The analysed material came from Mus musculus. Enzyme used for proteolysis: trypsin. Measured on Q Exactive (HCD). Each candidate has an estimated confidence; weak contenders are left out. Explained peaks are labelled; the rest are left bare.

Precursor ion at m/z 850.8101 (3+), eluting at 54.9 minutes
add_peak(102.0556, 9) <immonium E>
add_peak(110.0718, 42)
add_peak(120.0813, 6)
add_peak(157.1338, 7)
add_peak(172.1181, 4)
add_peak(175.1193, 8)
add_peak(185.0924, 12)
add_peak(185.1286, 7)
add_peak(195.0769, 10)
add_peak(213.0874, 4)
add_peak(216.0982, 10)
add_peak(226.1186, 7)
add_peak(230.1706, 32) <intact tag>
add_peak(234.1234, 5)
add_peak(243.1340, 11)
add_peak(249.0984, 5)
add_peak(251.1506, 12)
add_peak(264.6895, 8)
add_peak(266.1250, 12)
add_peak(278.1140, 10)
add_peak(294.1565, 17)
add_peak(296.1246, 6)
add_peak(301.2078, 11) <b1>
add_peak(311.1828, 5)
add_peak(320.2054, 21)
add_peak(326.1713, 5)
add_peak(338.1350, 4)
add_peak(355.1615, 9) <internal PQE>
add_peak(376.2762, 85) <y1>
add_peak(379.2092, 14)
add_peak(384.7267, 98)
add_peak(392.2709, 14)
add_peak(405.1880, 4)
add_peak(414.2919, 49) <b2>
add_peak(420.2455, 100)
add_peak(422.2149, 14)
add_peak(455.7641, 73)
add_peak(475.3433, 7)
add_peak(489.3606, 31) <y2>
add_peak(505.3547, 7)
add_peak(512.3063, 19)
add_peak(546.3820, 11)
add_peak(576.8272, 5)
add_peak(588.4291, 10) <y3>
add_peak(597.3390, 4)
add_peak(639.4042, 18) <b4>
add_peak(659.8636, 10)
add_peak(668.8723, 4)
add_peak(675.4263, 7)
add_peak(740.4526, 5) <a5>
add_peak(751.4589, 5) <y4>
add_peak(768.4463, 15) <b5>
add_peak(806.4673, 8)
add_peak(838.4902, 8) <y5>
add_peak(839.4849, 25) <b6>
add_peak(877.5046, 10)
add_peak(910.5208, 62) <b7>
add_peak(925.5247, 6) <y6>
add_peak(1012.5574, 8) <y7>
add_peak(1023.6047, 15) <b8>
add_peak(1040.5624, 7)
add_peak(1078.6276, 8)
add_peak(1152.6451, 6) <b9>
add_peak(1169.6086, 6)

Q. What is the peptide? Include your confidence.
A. [TMT6plex]-ALPQEAAIETTAISSSM[Dioxidation]VIK[TMT6plex]
How sure: good

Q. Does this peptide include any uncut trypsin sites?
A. None present.

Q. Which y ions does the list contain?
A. y1, y2, y3, y4, y5, y6 and y7.

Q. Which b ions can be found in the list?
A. b1, b2, b4, b5, b6, b7, b8 and b9.